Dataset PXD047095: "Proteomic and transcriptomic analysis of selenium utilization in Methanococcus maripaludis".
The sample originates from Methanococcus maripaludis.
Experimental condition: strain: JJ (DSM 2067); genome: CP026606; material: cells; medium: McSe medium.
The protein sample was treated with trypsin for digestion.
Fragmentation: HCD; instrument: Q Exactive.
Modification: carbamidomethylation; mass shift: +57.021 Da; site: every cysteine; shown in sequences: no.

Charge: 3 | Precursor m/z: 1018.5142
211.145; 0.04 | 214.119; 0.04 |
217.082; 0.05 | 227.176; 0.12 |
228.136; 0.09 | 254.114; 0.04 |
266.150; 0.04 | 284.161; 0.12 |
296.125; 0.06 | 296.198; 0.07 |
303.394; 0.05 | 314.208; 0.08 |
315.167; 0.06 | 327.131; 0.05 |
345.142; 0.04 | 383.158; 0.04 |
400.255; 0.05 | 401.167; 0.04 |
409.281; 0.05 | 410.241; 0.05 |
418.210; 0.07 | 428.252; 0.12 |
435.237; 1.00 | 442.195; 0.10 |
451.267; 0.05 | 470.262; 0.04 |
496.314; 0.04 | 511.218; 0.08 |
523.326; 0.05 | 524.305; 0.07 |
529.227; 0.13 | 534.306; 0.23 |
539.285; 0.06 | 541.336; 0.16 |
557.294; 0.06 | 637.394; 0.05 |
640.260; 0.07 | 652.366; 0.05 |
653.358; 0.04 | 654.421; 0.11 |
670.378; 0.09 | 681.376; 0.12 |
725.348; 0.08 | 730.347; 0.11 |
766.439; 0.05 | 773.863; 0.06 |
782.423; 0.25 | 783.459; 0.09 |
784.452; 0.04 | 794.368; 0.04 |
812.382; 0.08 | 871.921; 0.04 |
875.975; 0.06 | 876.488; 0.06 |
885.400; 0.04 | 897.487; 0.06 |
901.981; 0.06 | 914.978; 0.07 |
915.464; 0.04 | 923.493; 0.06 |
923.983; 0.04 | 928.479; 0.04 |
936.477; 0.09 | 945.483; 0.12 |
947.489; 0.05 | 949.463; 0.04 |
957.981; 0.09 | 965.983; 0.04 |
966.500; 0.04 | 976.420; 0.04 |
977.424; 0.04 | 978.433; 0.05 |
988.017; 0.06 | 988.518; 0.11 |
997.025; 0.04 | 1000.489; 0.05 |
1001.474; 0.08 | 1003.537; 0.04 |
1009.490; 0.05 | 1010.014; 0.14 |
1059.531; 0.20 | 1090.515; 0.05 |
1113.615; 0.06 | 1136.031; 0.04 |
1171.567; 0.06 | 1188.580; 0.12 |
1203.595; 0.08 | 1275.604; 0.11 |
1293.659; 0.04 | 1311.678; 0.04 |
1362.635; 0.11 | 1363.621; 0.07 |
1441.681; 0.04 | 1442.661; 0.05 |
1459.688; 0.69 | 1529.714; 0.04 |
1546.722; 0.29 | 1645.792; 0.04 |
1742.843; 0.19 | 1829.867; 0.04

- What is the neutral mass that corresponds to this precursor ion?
  3052.521 Da. Working: subtract the proton mass 1.00728 from the m/z, then multiply by 3.

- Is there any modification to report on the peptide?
  Modifications to report: none.

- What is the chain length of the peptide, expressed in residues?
  Peptide length = 27 residues.

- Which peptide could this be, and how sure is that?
  IISLNIEPSEQSPVSPSSENYTFVPYR
Confidence in the match: very high, 99%

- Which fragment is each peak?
  y3 435.237, y4 534.306, y5 681.376, y6 782.423, y7 945.483, y8 1059.531, y9 1188.580, y10 1275.604, y11 1362.635, y12 1459.688, y12^2 730.347, y13 1546.722, y13^2 773.863, y14 1645.792, y15 1742.843, y15^2 871.921, y16 1829.867, y20^2 1136.031, b2 227.176, b3 314.208, b5 541.336, b6 654.421, b7 783.459, b12 1311.678, y3-NH3 418.210, y12-H2O 1441.681, y12-NH3 1442.661, b3-H2O 296.198, b4-H2O 409.281, b5-H2O 523.326, b5-NH3 524.305, b6-NH3 637.394, b7-NH3 766.439, b12-H2O 1293.659, internal SE 217.082, internal LN 228.136, internal SPV-H2O 266.150, internal SPV 284.161, internal SLN 315.167, internal SEQ-H2O 327.131, internal SEQ 345.142, internal PSSE 401.167, internal ISLN 428.252, internal PSEQ 442.195, internal LNIE 470.262, internal PSEQS 529.227

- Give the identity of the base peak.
  Identity of m/z 435.237: y3 - the last 3 residues (PYR), charge 1+.

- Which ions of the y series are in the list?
  y3, y4, y5, y6, y7, y8, y9, y10, y11, y12, y13, y14, y15, y16 and y20.